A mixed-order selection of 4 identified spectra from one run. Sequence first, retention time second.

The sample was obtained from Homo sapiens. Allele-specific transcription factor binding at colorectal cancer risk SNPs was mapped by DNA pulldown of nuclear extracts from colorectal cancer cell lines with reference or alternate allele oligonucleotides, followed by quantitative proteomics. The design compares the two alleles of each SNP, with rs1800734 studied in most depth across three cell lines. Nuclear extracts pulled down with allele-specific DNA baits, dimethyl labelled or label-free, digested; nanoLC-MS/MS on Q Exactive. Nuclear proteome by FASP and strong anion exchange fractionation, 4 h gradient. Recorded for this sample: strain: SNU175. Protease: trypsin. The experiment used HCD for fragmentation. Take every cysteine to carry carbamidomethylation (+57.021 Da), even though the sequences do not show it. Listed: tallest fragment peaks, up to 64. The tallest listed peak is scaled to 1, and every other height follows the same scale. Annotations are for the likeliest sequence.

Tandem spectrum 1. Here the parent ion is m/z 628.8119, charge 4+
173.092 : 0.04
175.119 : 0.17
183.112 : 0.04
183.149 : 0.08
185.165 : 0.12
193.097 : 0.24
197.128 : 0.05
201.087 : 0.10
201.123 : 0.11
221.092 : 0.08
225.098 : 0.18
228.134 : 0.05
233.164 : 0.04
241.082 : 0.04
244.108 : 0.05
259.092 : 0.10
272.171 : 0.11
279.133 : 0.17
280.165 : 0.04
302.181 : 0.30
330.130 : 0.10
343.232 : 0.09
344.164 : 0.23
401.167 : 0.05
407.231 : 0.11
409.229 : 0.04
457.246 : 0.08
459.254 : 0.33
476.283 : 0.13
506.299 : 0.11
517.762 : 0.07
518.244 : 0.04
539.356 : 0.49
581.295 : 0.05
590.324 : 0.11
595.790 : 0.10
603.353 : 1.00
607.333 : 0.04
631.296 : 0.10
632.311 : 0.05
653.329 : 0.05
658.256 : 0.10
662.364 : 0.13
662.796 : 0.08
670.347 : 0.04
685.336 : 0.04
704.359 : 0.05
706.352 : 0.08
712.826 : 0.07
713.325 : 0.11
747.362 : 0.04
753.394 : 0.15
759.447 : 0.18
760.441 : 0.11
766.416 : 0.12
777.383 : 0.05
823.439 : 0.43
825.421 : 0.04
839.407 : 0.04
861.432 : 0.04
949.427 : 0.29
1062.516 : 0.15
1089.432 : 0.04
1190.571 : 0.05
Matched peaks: 407.231 y3 +M(ox)IK, 506.299 y4 +V, 603.353 y5 +P, 302.181 y5 2+, 766.416 y6 +Y, 823.439 y7 +G, 221.092 b2 +GY, 777.383 b7, 949.427 b9 +DG, 1062.516 b10 +L, 1190.571 b11 +Q, 595.790 b11 2+, 343.232 y3-CH4SO, 539.356 y5-CH4SO, 517.762 y9-NH3 2+, 653.329 y12-NH3 2+, 193.097 a2, 173.092 internal AE-CO, 197.128 internal PV, 201.087 internal AE, 241.082 internal EE-H2O, 259.092 internal EE, 330.130 internal DVD, 344.164 internal PVM(ox), 401.167 internal DDGL, 457.246 internal PVM(ox)I
Best candidate: GYVKDVDDGLQAAEEVGYPVM(ox)IK (confident, 99%)
RT (min): 96.1

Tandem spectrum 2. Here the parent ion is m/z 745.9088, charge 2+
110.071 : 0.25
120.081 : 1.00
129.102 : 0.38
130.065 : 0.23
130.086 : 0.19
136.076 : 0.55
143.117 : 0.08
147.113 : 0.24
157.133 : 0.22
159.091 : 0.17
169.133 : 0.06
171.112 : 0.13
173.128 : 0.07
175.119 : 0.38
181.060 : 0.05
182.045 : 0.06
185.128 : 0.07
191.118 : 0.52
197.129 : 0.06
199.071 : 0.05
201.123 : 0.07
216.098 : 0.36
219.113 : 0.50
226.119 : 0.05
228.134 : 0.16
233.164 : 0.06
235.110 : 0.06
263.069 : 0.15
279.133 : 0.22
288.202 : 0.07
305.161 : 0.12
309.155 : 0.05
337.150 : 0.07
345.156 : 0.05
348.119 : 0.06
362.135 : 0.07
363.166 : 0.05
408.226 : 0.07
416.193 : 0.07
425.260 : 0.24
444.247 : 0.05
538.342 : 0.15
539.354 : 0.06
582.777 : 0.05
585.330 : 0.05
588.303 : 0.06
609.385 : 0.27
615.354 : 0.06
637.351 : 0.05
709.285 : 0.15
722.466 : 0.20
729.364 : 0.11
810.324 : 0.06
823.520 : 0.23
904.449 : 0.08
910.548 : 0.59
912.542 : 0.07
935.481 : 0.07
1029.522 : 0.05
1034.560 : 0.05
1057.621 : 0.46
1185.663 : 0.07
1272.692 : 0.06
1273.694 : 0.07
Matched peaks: 175.119 y1 +R, 288.202 y2 +L, 425.260 y3 +H, 538.342 y4 +L, 609.385 y5 +A, 722.466 y6 +L, 823.520 y7 +T, 910.548 y8 +S, 1057.621 y9 +F, 1185.663 y10 +Q, 1272.692 y11 +S, 219.113 b2 +AF, 416.193 b4-H2O, 935.481 b9-H2O, 191.118 a2, 157.133 internal LA-CO, 185.128 internal LA, 216.098 internal SQ, 345.156 internal FSQ-H2O, 363.166 internal FSQ, 110.071 H immonium, 120.081 F immonium, 1273.694 y11 isotope
Best candidate: AFSQFSTLALHLR (confident, 99%)
RT (min): 93.0

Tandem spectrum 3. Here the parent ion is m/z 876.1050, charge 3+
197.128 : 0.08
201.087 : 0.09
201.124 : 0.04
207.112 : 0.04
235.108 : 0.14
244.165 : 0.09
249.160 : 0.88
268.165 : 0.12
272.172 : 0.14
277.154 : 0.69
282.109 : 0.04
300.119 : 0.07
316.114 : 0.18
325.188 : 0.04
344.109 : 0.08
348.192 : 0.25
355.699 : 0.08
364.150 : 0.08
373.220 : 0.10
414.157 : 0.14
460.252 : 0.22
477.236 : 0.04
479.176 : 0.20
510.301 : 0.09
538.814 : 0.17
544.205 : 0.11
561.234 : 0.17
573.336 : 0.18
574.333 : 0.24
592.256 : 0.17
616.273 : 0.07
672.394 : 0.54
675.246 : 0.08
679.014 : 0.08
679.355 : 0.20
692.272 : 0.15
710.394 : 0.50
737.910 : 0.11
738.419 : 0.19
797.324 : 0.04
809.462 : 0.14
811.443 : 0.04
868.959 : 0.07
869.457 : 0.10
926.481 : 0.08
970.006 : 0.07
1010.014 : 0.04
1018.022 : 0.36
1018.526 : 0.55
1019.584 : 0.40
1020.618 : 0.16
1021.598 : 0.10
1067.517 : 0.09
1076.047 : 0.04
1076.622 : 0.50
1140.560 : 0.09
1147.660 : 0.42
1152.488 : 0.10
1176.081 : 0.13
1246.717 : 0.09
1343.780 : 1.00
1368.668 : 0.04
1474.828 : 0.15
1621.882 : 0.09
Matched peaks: 272.172 y2 +PR, 373.220 y3 +T, 460.252 y4 +S, 573.336 y5 +L, 710.394 y6 +H, 355.699 y6 2+, 809.462 y7 +V, 510.301 y9 2+ +PL, 1076.622 y10 +G, 538.814 y10 2+, 1147.660 y11 +A, 574.333 y11 2+, 1246.717 y12 +V, 1343.780 y13 +P, 672.394 y13 2+, 1474.828 y14 +M, 737.910 y14 2+, 1621.882 y15 +F, 811.443 y15 2+, 868.959 y16 2+ +N(deam), 1018.022 y19 2+ +PSN, 277.154 b2 +IY, 348.192 b3 +A, 477.236 b4 +E, 592.256 b5 +D, 1152.488 b10, 249.160 a2, 197.128 internal PV, 201.087 internal AE, 201.124 internal LS, 207.112 internal YA-CO, 235.108 internal YA, 268.165 internal PVA, 282.109 internal DPS-H2O, 300.119 internal DPS, 316.114 internal AED, 325.188 internal PVAG, 364.150 internal YAE, 479.176 internal YAED, 561.234 internal PSNN(deam)F, 692.272 internal PSNN(deam)FM, 869.457 y16 2+ isotope, 1018.526 y19 2+ isotope
Best candidate: IYAEDPSNN(deam)FMPVAGPLVHLSTPR (probable, 90%) or IYAEDPSN(deam)NFMPVAGPLVHLSTPR (unlikely, 5%)
The peaks do not settle the modification site.
RT (min): 107.8

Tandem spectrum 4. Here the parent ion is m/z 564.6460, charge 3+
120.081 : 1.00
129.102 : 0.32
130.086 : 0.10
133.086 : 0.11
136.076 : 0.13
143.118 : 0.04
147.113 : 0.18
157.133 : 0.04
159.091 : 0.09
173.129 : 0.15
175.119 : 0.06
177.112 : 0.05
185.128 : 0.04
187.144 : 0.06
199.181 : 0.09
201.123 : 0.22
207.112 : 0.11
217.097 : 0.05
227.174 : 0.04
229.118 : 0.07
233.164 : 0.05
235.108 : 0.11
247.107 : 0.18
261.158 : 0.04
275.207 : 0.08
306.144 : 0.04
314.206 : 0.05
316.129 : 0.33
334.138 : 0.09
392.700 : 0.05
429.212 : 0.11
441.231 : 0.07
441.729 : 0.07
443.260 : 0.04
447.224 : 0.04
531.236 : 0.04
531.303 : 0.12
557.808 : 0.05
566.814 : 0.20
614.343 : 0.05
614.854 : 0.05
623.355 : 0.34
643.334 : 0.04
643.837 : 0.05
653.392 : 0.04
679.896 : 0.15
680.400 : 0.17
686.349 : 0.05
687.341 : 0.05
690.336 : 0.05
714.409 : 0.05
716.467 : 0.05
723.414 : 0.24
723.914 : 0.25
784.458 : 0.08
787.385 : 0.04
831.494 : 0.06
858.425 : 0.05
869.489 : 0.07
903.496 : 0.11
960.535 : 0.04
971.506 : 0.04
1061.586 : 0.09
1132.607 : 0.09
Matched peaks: 147.113 y1 +K, 275.207 y2 +K, 716.467 y6, 831.494 y7 +D, 960.535 y8 +E, 1061.586 y9 +T, 566.814 y10 2+ +A, 623.355 y11 2+ +L, 679.896 y12 2+ +L, 723.414 y13 2+ +S, 247.107 b2 +(ac)-GF, 334.138 b3 +S, 447.224 b4 +L, 129.102 y1-H2O, 130.086 y1-NH3, 557.808 y10-H2O 2+, 714.409 y13-H2O 2+, 316.129 b3-H2O, 429.212 b4-H2O, 306.144 a3, 157.133 internal LA-CO, 173.129 internal SL-CO, 185.128 internal LA, 199.181 internal LL-CO, 201.123 internal SL, 207.112 internal FS-CO, 217.097 internal FS-H2O, 227.174 internal LL, 235.108 internal FS, 314.206 internal SLL, 120.081 F immonium, 680.400 y12 2+ isotope, 723.914 y13 2+ isotope
Best candidate: (ac)-GFSLLATEDKEALKK (confident, 99%)
RT (min): 80.3